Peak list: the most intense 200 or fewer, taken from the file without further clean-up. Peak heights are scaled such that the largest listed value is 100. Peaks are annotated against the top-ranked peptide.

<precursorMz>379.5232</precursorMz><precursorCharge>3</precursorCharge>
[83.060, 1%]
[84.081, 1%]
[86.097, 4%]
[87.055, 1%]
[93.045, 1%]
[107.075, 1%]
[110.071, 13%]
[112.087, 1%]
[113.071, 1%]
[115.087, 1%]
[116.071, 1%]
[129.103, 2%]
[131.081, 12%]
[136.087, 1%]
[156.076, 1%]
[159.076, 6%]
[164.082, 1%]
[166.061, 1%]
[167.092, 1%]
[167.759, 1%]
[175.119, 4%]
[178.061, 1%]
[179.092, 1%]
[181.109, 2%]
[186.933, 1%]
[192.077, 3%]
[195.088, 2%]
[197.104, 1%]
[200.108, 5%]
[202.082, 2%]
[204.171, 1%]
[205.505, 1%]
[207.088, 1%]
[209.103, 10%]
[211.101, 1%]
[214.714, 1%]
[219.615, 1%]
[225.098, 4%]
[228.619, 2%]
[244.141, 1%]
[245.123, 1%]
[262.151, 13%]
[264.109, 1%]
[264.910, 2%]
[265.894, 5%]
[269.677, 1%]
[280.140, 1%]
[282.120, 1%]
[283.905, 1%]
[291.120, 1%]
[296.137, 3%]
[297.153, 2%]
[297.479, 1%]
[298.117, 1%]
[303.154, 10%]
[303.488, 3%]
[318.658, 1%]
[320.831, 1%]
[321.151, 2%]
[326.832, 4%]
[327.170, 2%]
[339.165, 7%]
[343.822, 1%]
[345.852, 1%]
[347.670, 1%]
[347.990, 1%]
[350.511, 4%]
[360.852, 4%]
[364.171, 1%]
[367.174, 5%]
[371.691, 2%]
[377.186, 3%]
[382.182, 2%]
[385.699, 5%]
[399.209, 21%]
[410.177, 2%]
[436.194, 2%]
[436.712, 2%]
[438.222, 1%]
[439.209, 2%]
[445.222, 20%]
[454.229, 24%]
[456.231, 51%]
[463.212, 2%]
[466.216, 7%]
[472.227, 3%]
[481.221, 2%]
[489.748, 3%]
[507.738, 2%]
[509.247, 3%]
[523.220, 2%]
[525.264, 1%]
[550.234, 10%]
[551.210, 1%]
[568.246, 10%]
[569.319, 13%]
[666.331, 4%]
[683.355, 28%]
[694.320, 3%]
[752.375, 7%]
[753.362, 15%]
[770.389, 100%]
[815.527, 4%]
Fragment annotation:
175.12,y1 +R
262.15,y2 +S
399.21,y3 +H
200.11,y3++
456.23,y4 +G
228.62,y4++
569.32,y5 +L
683.36,y6 +N
770.39,y7 +S
385.70,y7++
454.23,y8++ +H
303.15,y8+++
489.75,y9++ +A
326.83,y9+++
525.26,y10++ +A
350.51,y10+++
159.08,b2 +SA
367.17,b4 +AH
568.25,b6 +SN
244.14,y2-H2O
245.12,y2-NH3
382.18,y3-NH3
438.22,y4-H2O
439.21,y4-NH3
219.62,y4-H2O++
666.33,y6-NH3
752.38,y7-H2O
753.36,y7-NH3
377.19,y7-NH3++
445.22,y8-H2O++
436.19,b5-H2O
550.23,b6-H2O
131.08,a2
167.09,GH-CO internal
181.11,AH-CO internal
195.09,GH internal
197.10,HS-CO internal
202.08,SN internal
207.09,HS-H2O internal
209.10,AH internal
225.10,HS internal
264.11,GHS-H2O internal
280.14,AAH internal
282.12,GHS internal
296.14,AHS internal
410.18,AHSN internal
86.10,immonium L/I
87.06,immonium N
110.07,immonium H
112.09,immonium R-NH3
303.49,y8+++ 13C
What it could be: {"SAAHSNLGHSR": "very high"}
Modified residues: none | Molecular formula: C45H73N19O16 | Cleavages seen: 10 of 10 | Protein: Dentin sialophosphoprotein (Dspp, P97399) | Residues: 419-429 | Organism: Mus musculus | Residues the ladder does not order: none

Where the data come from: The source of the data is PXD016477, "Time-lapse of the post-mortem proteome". Source organism: Mus musculus. Sample conditions: strain: CBB6F1; material: mandible (dentary); genotype: wild type; treatment: post-mortem at 21 °C; time: 24 h post-mortem. Proteolysis was carried out with trypsin. Instrument | Q Exactive.